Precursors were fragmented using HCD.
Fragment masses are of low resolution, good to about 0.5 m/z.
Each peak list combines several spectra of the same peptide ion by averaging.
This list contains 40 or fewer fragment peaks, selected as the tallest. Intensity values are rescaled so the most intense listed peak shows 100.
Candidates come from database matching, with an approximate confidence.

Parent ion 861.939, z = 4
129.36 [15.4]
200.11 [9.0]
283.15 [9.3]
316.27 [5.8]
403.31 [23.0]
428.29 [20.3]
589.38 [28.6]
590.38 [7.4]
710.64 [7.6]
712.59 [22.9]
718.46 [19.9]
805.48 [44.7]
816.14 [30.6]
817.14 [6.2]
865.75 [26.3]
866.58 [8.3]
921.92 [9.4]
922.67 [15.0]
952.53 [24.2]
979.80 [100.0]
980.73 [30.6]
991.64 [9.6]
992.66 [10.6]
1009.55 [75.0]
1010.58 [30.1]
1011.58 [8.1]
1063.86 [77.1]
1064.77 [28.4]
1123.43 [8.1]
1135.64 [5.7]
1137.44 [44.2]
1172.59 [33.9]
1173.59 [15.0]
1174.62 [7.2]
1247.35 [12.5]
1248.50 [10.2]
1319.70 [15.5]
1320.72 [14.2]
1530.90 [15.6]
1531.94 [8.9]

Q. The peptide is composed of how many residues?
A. Peptide length = 31 residues.

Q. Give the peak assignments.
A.
ion	m/z
b18++	979.80
b20++ or y19++	1063.86
y9+	1009.55
y7+	805.48
b21++	1137.44
y10+	1172.59
b15++	816.14
y9+ isotope	1010.58
y5+	589.38
b16++	865.75
y8+	952.53
y3+	403.31
b4+	428.29
y6+	718.46
y11+	1319.70
y10+ isotope	1173.59
b23++	1247.35
b17++	921.92
b2+	200.11
y5+ isotope	590.38

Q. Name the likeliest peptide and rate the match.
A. {"AKLDPLGLEERPVPDVLDPAFYGFSEADLDR": "99%"}

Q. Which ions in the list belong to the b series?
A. b2, b4, b15, b16, b17, b18, b21 and b23.

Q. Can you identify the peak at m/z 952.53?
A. The ion at m/z 952.53 is y8+, corresponding to the last 8 residues (FSEADLDR), charge 1+.

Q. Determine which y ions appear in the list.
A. y3, y5, y6, y7, y8, y9, y10 and y11.

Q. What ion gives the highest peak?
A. m/z 979.80, ion b18++, the first 18 residues (AKLDPLGLEERPVPDVLD), charge 2+.